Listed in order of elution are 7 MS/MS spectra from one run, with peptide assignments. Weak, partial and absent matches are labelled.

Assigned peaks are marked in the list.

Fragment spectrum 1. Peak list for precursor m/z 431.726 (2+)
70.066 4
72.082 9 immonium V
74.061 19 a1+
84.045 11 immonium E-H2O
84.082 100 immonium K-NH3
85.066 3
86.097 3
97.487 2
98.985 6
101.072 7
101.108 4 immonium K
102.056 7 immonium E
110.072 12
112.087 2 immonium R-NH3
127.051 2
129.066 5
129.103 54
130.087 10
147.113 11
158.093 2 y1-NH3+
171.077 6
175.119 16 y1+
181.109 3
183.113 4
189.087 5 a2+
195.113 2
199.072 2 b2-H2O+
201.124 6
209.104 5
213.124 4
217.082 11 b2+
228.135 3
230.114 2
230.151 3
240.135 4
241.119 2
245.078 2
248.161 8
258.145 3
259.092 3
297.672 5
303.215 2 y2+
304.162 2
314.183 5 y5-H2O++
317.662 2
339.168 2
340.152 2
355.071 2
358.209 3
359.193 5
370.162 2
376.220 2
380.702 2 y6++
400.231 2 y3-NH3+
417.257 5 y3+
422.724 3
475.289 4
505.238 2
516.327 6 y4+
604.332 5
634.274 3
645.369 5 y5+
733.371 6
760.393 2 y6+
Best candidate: TDEVNKR picked at isotope +1 [0.99]
Theoretical neutral mass: 860.4352 Da
Backbone bonds with an ion: 6 of 6
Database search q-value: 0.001
Order not fixed by the main ion series: none

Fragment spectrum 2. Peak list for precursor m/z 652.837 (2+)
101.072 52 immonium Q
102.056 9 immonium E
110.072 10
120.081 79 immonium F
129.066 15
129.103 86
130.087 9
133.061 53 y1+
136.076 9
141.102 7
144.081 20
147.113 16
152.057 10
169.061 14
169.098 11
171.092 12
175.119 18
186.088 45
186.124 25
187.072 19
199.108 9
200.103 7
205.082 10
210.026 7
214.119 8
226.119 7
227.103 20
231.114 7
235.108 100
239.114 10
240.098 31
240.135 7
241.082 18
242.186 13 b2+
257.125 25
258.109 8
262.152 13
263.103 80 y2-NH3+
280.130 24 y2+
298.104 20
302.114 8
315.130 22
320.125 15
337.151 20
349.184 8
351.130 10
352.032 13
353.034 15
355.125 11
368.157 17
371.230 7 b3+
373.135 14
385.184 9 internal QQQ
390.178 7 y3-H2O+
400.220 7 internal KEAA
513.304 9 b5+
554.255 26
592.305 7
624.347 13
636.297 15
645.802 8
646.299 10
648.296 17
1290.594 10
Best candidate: LKEAAQQQQFN [0.99]
Theoretical neutral mass: 1303.6521 Da
Backbone bonds with an ion: 5 of 10
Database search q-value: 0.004
Order not fixed by the main ion series: L1-K2

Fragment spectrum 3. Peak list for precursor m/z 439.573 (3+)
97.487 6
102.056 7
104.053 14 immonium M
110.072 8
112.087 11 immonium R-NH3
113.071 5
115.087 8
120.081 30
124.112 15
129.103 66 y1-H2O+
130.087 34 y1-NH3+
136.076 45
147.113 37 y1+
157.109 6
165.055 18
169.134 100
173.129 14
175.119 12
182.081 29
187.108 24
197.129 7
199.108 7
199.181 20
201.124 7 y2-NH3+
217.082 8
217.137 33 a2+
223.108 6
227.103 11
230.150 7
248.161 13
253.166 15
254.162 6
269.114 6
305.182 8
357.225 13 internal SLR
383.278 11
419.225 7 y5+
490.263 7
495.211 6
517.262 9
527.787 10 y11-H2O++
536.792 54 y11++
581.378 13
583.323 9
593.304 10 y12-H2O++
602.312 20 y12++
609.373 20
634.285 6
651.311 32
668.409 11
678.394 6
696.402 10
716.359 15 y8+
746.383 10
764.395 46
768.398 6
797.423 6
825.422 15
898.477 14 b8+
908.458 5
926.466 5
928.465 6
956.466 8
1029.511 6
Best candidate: LMSLRPE[+14.0157]GSGGAK [0.25]

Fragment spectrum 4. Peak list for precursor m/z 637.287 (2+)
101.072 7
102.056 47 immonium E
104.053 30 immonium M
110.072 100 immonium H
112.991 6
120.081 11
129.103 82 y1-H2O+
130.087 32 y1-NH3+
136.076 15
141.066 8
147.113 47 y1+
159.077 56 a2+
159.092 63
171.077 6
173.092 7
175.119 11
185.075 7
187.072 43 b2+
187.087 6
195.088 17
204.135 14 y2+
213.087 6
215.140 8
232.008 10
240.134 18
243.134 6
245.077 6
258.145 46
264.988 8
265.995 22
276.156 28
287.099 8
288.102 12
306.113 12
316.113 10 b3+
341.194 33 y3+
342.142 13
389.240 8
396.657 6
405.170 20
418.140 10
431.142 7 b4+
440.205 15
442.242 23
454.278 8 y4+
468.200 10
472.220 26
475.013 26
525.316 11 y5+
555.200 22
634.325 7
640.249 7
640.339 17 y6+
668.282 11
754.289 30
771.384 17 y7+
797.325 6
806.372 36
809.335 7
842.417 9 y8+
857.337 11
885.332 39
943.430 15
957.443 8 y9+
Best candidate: DAEDAMDALHGK picked at isotope +1 [0.90]
Theoretical neutral mass: 1271.5452 Da
Backbone bonds with an ion: 10 of 11
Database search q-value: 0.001
Order not fixed by the main ion series: D1-A2

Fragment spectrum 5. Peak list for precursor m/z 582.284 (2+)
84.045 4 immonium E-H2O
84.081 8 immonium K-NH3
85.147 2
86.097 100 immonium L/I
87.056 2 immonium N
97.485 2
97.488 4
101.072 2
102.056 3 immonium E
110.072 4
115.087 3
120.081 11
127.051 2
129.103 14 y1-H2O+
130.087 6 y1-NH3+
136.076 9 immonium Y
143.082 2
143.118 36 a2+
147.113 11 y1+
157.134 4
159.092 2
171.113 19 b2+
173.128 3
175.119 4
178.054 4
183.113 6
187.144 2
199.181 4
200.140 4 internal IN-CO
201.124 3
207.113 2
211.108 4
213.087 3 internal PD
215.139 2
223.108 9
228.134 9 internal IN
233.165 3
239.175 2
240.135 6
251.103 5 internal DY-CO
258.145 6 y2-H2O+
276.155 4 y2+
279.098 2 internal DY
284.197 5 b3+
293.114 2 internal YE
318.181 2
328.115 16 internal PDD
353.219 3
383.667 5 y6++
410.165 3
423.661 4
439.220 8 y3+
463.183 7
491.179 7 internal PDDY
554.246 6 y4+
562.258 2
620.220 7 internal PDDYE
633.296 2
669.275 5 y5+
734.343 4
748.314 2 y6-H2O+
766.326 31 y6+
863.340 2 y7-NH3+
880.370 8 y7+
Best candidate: GLINPDDYEK [0.99]
Theoretical neutral mass: 1162.5506 Da
Backbone bonds with an ion: 8 of 9
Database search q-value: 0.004
Order not fixed by the main ion series: G1-L2

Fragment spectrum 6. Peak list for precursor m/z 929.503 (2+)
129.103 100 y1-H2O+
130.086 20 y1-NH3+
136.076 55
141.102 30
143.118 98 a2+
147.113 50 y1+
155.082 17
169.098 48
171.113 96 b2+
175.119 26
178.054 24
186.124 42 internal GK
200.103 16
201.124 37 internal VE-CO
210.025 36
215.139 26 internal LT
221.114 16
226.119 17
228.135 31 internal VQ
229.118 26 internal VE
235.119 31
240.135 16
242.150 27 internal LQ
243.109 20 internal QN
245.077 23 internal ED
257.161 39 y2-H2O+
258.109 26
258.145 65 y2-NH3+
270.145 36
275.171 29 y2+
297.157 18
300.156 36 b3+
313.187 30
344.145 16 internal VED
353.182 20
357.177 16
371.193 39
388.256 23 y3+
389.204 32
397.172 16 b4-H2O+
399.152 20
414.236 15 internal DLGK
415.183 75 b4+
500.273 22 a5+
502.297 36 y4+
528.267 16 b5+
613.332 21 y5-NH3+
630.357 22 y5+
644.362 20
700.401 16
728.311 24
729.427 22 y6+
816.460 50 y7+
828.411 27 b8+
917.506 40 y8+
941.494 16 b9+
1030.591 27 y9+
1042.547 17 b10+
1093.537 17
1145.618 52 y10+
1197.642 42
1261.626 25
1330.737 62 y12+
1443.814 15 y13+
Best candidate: AVEDLGKDLTSVQNLQK [0.99]
Theoretical neutral mass: 1856.9844 Da
Backbone bonds with an ion: 14 of 16
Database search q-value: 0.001
Order not fixed by the main ion series: A1-V2, G6-K7

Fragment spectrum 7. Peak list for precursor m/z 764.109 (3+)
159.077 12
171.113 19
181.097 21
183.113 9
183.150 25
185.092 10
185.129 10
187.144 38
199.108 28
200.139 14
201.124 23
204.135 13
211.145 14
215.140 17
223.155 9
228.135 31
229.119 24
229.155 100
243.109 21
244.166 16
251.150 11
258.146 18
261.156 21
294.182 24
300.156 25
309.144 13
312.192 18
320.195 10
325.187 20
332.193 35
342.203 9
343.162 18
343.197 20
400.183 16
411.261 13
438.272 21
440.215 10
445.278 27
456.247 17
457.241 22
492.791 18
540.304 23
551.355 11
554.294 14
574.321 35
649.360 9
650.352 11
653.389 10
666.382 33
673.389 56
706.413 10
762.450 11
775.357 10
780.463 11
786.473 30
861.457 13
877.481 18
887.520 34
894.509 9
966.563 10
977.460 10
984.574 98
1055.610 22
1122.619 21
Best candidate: unknown

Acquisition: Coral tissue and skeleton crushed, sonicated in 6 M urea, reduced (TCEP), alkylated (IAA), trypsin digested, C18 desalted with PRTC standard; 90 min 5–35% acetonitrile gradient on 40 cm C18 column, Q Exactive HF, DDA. Sample details: organism: Montipora capitata; material: coral tissue and skeletal matrix. The protein sample was treated with trypsin for digestion. Ions fragmented via HCD.